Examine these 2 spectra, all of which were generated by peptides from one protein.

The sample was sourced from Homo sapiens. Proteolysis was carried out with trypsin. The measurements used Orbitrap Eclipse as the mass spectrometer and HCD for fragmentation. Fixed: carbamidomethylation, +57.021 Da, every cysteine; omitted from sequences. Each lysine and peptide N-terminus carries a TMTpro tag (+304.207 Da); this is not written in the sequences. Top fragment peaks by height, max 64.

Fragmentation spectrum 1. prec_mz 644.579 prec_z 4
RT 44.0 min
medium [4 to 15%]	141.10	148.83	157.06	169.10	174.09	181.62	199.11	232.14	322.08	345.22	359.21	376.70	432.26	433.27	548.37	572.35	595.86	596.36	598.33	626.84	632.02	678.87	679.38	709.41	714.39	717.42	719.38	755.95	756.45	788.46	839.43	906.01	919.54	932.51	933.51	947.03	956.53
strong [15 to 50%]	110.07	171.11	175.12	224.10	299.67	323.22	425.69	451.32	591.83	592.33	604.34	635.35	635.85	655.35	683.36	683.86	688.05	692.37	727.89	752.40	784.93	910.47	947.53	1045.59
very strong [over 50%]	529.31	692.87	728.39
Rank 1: QGNLASGLHSNAIASPGS(ph)PSLGR
Match probability: 0.99
Annotated peaks:
| m/z | ion |
|---|---|
| 529.31 | y5 |
| 692.87 | b11^2 isotope |
| 727.89 | b12^2 |
| 299.67 | y6-H3PO4^2 |
| 604.34 | b3 |
| 752.40 | y8-H3PO4 |
| 655.35 | y7-H3PO4 |
| 692.37 | b11^2 |
| 110.07 | imm H |
| 1045.59 | b8 |
| 592.33 | b9^2 isotope |
| 635.85 | b10^2 isotope |
| 425.69 | y8^2 |
| 591.83 | b9^2 |
| 683.36 | b11-H2O^2 |
| 171.11 | internal GL |
| 175.12 | y1 |
| 635.35 | b10^2 |
| 910.47 | y10-H3PO4 |
| 933.51 | b7 isotope |
| 717.42 | b4 |
| 932.51 | b7 |
| 433.27 | b1 |
| 432.26 | y4 |
| 322.08 | internal PGS(ph) |
| 598.33 | y6-H3PO4 |
| 232.14 | y2 |
| 839.43 | y9-H3PO4 |
| 788.46 | b5 |
| 345.22 | y3 |
| 376.70 | y8-H3PO4^2 |

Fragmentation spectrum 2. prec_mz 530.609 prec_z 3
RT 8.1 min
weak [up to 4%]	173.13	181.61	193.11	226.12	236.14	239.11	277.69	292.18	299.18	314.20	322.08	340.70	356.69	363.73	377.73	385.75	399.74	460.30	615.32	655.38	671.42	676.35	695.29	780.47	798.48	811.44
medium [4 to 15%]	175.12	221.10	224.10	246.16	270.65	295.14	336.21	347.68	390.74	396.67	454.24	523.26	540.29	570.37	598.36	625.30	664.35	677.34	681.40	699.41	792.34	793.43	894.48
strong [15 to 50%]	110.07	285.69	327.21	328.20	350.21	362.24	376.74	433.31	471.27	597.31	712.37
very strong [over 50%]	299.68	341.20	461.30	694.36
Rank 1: GVHTVPGS(ph)PQAR
Match probability: 0.99
Annotated peaks:
| m/z | ion |
|---|---|
| 694.36 | y7-H3PO4 |
| 341.20 | b4-H2O^2 |
| 461.30 | b2 |
| 299.68 | b3^2 |
| 471.27 | y4 |
| 350.21 | b4^2 |
| 110.07 | imm H |
| 433.31 | a2 |
| 362.24 | b1 |
| 597.31 | y6-H3PO4 |
| 598.36 | b3 |
| 792.34 | y7 |
| 793.43 | y8-H3PO4 |
| 894.48 | y9-H3PO4 |
| 175.12 | y1 |
| 540.29 | y5-H3PO4 |
| 396.67 | y7^2 |
| 270.65 | y5-H3PO4^2 |
| 699.41 | b4 |
| 347.68 | y7-H3PO4^2 |
| 681.40 | b4-H2O |
| 221.10 | internal HT-H2O |
| 246.16 | y2 |
| 390.74 | b5-H2O^2 |
| 570.37 | a3 |
| 454.24 | y4-NH3 |
| 226.12 | internal PQ |
| 322.08 | internal PGS(ph) |
| 236.14 | y4^2 |
| 239.11 | internal HT |
| 671.42 | a4 |
| 780.47 | b5-H2O |
| 695.29 | y6 |
| 399.74 | b5^2 |
| 798.48 | b5 |

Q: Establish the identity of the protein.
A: Tensin-1 (TNS1, Q9HBL0).